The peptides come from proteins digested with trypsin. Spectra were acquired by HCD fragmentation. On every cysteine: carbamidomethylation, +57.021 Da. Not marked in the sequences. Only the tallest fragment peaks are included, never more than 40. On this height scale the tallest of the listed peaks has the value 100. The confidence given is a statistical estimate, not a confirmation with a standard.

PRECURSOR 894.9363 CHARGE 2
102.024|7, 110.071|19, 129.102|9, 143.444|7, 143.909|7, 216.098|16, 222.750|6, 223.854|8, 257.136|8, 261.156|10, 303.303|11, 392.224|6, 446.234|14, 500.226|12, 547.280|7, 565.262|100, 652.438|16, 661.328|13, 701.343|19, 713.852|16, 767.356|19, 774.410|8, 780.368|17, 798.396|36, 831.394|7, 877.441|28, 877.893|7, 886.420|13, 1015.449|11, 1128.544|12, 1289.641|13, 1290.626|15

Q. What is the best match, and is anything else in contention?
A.
* SQFHSQSNVLNTANNK | secure

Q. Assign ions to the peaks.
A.
- imm(H), 110.071
- b2, 216.098
- y13^2+, 713.852
- y4, 446.234
- y6, 661.328
- parent-NH3^2+, 886.420
- y12, 1289.641
- b4, 500.226
- b10, 1128.544
- b9, 1015.449
- y2, 261.156
- y1-H2O, 129.102
- y7, 774.410
- y5, 547.280

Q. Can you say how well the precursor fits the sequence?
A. Computed m/z 894.9348, giving +1.7 ppm error.

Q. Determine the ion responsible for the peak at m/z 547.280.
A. At m/z 547.280 the ion is y5, which denotes the last 5 residues (TANNK), charge 1+.

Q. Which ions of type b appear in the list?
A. b2, b4, b9 and b10.

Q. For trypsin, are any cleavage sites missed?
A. Count: 0.